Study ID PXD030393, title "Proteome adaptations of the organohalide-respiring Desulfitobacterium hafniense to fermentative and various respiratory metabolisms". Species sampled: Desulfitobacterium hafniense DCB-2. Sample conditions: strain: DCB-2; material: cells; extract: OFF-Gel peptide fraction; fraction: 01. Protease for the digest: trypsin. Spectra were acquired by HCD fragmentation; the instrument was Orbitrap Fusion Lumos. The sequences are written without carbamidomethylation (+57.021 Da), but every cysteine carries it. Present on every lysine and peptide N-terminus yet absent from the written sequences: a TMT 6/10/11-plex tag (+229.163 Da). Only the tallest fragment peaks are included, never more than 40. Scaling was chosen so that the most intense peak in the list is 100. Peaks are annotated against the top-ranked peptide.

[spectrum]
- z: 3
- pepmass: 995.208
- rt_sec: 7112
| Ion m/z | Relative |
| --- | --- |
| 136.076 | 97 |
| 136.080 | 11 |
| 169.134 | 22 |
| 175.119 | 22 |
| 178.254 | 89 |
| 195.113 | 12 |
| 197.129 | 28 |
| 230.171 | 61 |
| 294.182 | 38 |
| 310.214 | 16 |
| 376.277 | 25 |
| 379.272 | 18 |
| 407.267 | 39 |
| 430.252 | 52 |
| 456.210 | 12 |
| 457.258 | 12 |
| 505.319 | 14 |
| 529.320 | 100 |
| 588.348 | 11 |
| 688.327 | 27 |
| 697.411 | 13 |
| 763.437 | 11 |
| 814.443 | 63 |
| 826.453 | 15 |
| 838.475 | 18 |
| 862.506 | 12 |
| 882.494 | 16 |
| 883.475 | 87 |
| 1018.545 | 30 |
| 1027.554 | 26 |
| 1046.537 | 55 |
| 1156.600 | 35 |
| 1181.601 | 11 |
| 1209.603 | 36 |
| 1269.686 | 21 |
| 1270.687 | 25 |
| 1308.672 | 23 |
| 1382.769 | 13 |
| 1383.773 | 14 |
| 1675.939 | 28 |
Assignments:
- y1+ +R, 175.119
- y6+, 588.348
- y8+ +PE, 814.443
- y9++ +V, 457.258
- y10+ +N, 1027.554
- y11+ +E, 1156.600
- y12+ +L, 1269.686
- y13+ +I, 1382.769
- y16+ +PPV, 1675.939
- y16++, 838.475
- b2+ +AE, 430.252
- b3+ +V, 529.320
- b5+ +PA, 697.411
- b6+ +E, 826.453
- b7+ +G, 883.475
- b8+ +Y, 1046.537
- b9+ +Y, 1209.603
- b10+ +V, 1308.672
- a8+, 1018.545
- a9+, 1181.601
- internal VP-CO, 169.134
- internal PP, 195.113
- internal VP, 197.129
- internal VPP, 294.182
- internal PVI, 310.214
- internal PPVI, 407.267
- internal PESAA, 456.210
- immonium Y, 136.076
- tag ion, 230.171
- y12+ isotope, 1270.687
- y13+ isotope, 1383.773
Peptide: AEVPAEGYYVPPVILENVPESAALAR
Probability: 99%
Mods: only the fixed ones
Calculated mass: 2982.5905 Da
Explained intensity: 82%
Cleavages seen: 16 of 25
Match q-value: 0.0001
Protein: Aldehyde Dehydrogenase (Dhaf_2634, B8FW48)
Neutral mass: 2982.602 Da
Order taken from the database: A1-E2, P4-A5, P11-V13, P19-E20, S21-A25